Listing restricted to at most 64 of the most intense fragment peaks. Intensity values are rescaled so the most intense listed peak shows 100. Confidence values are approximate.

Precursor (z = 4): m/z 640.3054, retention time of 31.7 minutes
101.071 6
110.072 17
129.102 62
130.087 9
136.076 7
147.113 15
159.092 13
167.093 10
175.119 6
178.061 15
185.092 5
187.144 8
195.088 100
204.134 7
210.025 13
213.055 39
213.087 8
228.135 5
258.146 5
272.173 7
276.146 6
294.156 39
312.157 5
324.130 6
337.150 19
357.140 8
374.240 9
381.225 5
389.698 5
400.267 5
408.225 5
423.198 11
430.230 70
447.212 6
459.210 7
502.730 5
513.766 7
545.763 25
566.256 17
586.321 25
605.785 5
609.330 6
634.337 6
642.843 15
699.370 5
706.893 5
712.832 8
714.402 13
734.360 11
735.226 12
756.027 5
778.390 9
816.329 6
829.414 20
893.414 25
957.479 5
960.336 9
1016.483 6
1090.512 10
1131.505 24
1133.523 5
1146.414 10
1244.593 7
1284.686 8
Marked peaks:
101.071	imm(Q)
110.072	imm(H)
167.093	a2
175.119	y1
195.088	b2
272.173	y2
276.146	b3-H2O
294.156	b3
389.698	y7^2+
400.267	y3
447.212	y8^2+
502.730	y9-NH3^2+
605.785	b11^2+
634.337	y5
712.832	b13^2+
778.390	y7
829.414	y8-CH4SO
893.414	y8
957.479	y9-CH4SO
Top hit: GHVPSDADRFQVDLQN(deam)GSSM(ox)KPR - good
Monoisotopic mass: 2557.1979 Da; Precursor error: -2.1 ppm; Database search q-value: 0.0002; Protein: Galectin-8 (LGALS8, O00214); Protein positions: 37-59; Species: Homo sapiens; Measured neutral mass: 2557.192 Da; Order taken from the database: G1-H2, P4-Q11, V12-D13, L14-Q15, G17-S18, S19-M20

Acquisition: Antibody cross-linked to CNBr-activated Sepharose 4B, pull-down from membrane or nuclear extracts; target band excised from Coomassie-stained SDS-PAGE, in-gel digested; LC-MS/MS on Q Exactive or LTQ Orbitrap Velos. Experimental condition: material: SDS-PAGE gel band of immunoprecipitate; treatment: immunoprecipitation with monoclonal antibody; extract: antibody pull-down, in-gel digest. Digestion enzyme: trypsin. MS/MS fragmentation: HCD.